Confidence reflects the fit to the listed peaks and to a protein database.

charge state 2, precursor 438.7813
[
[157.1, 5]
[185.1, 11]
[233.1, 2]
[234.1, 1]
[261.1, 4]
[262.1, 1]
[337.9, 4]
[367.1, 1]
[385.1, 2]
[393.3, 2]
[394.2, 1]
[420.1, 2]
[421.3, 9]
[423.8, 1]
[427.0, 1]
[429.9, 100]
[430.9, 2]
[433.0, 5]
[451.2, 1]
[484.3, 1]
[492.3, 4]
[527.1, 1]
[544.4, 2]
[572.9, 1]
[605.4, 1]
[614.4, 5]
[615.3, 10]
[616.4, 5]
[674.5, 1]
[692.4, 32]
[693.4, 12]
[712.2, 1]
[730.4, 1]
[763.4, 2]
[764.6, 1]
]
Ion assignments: {"prec-H2O++": 429.9, "y6+": 692.4, "y6+ 13C": 693.4, "b2+": 185.1, "b6-NH3+": 614.4, "a2+": 157.1, "y6-H2O++": 337.9, "y4+": 492.3, "y7+": 763.4, "y3+": 393.3, "b7+": 730.4, "b5+": 484.3, "y7+ 13C": 764.6}
Matches:
- LASLVFVK: 99%
Elemental formula: C43H73N9O10; Monoisotopic mass: 875.5480 Da; Precursor error: +0.0 ppm; Intensity explained: 76%; Residues the ladder does not order: S3-L4, F6-V7

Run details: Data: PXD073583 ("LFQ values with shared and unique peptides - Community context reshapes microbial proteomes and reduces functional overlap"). Sample conditions: medium: YCFA medium. Protein digestion was performed with trypsin. Acquired with CID fragmentation. The fragment scans are low resolution (about ±0.5 m/z).